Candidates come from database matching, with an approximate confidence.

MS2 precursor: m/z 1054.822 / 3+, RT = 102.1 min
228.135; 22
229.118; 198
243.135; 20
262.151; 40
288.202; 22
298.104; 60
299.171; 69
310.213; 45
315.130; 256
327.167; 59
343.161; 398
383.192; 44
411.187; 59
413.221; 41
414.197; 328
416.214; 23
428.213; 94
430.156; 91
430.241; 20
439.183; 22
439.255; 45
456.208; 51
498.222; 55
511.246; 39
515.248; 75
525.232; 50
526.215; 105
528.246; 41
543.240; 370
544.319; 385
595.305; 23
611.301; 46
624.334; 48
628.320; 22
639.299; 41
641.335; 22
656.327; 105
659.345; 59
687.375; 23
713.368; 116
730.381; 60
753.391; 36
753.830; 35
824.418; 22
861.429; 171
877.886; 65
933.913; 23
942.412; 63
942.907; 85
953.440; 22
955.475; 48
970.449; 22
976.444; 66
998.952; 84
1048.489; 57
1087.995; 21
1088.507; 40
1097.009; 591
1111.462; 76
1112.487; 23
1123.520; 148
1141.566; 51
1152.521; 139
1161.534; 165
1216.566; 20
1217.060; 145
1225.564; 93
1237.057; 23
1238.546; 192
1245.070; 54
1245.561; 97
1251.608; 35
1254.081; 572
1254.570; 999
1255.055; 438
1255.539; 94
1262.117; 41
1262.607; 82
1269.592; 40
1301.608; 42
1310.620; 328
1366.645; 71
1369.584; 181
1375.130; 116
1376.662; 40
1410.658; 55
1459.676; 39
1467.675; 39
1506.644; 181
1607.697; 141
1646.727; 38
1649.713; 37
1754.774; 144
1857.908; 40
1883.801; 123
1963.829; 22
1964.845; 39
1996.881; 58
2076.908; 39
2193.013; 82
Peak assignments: 288.20 y2 +LR, 544.32 y6, 659.35 y7 +D, 730.38 y8 +A, 861.43 y9 +M, 976.44 y10 +D, 1123.52 y11 +F, 1238.55 y12 +D, 1369.58 y13 +M, 1506.64 y14 +H, 753.83 y14 2+, 1607.70 y15 +T, 1754.77 y16 +F, 877.89 y16 2+, 1883.80 y17 +E, 942.41 y17 2+, 1996.88 y18 +I, 998.95 y18 2+, 1048.49 y19 2+ +V, 2193.01 y20 +P, 1097.01 y20 2+, 1161.53 y21 2+ +E, 1225.56 y22 2+ +Q, 1254.08 y23 2+ +G, 1310.62 y24 2+ +L, 1375.13 y25 2+ +E, 1410.66 y26 2+ +A, 1467.68 y27 2+ +N, 229.12 b2 +DI, 343.16 b3 +N, 414.20 b4 +A, 543.24 b5 +E, 656.33 b6 +L, 970.45 b9 +GQE, 1217.06 b21 2+, 641.34 y7-H2O, 713.37 y8-NH3, 1088.00 y20-H2O 2+, 1088.51 y20-NH3 2+, 1152.52 y21-H2O 2+, 1216.57 y22-H2O 2+, 1245.07 y23-H2O 2+, 1245.56 y23-NH3 2+, 1301.61 y24-H2O 2+, 1366.65 y25-NH3 2+, 525.23 b5-H2O, 526.22 b5-NH3, 639.30 b6-NH3, 953.44 b9-NH3, 1262.61 b12-NH3, 515.25 a5, 228.14 internal IN, 243.14 internal EL, 299.17 internal INA, 310.21 internal PVI, 315.13 internal NAE, 428.21 internal INAE, 439.26 internal EPVI, 687.38 internal PVIEFT, 942.91 y17 2+ isotope
Possible identities:
1. DINAELGQEPVIEFTHMDFDMADGGAALR: 0.99
PTMs: none | Molecular formula: C136H208N36O47S2 | Calculated monoisotopic mass: 3161.4434 Da | Matched intensity: 71% | Backbone bonds with an ion: 23 of 28 | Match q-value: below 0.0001 | Neutral mass: 3161.444 Da | Order taken from the database: D1-I2, G24-A27, L28-R29

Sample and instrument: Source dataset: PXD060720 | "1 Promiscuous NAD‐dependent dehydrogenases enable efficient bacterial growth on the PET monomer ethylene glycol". The sample material stems from Paracoccus denitrificans SD1. Sample conditions: material: cells. enzyme=trypsin. Instrument: Orbitrap Exploris 480, HCD.